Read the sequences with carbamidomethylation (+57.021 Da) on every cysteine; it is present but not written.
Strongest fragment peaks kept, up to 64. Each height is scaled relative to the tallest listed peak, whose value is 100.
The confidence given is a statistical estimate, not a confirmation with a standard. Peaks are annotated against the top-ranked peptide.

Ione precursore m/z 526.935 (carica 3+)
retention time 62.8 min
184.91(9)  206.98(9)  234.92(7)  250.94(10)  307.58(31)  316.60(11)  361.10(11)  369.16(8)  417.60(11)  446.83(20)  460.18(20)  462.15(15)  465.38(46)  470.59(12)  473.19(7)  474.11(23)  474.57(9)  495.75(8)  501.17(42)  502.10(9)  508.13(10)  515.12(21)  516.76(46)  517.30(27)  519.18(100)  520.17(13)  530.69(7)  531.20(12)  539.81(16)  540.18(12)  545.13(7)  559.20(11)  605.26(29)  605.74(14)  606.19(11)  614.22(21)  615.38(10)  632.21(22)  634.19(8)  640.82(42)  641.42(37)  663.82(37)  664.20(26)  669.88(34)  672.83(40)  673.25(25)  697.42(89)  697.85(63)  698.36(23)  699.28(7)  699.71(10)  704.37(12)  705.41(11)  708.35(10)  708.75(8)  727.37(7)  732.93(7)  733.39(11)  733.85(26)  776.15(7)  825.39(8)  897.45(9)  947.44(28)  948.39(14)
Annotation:
  361.10 y3 +EGR
  462.15 y4 +T
  519.18 y5 +G
  632.21 y6 +L
  473.19 y9^2 +VTL
  672.83 y12^2 +DFH
  708.35 y13^2 +A
  234.92 b2 +YA
  634.19 b5 +DFH
  733.39 b6 +V
  417.60 b7^2 +T
  947.44 b8 +L
  474.11 b8^2
  531.20 b9^2 +L
  559.20 b10^2 +G
  614.22 y6-H2O
  727.37 y7-H2O
  465.38 b8-H2O^2
  206.98 a2
  520.17 y5 M+1
  948.39 b8 M+1
Rank 1: YADFHVTLLGTEGR
ID confidence: 0.99
Mods: none; Matched intensity: 32%; Source protein: DsbA family protein (HLI17_11195, A0A7Y2W563); Location: 157-170; Residues the ladder does not order: D3-H5, E12-R14

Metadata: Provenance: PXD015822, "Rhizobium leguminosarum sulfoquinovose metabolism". The sample under study is from Rhizobium cf. leguminosarum. Proteins were digested with trypsin. Mass spectrometer: LTQ Orbitrap Elite. Fragmentation method: CID. The fragment scans are low resolution (about ±0.5 m/z).